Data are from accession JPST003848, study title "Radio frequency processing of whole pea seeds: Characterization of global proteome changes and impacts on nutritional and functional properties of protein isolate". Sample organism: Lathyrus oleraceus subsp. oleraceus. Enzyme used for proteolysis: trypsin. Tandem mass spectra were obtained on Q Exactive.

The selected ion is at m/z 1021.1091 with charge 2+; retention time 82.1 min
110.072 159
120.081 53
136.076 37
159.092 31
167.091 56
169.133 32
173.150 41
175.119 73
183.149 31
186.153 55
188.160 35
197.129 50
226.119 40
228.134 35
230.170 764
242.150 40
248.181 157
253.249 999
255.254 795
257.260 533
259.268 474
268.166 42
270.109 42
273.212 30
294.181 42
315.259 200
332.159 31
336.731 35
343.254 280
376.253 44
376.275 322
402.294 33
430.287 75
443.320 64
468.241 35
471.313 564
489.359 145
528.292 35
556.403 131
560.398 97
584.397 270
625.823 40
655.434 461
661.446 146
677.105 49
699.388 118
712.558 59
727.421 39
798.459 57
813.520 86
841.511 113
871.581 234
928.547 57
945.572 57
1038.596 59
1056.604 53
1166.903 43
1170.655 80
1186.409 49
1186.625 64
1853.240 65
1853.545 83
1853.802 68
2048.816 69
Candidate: [TMT6plex]-LQLAWSQNPLTALK[TMT6plex] 0.90
Chemical formula: C89[13C]8H159N21[15N]2O24; Calculated monoisotopic mass: 2040.2137 Da; Error: -4.9 ppm; Bond coverage: 12 of 13; Residues whose order the peaks leave open: P9-L10
Identified fragments: imm(W) at 159.092, tag ion at 230.170, a(1) at 315.259, b(1) at 343.254, y(1) at 376.275, a(2) at 443.320, b(2) at 471.313, y(2) at 489.359, a(3) at 556.403, y(3) at 560.398, b(3) at 584.397, b(4) at 655.434, y(4) at 661.446, a(5) at 813.520, b(5) at 841.511, y(6) at 871.581, b(6) at 928.547, b(7)-H2O at 1038.596, b(7) at 1056.604, b(8) at 1170.655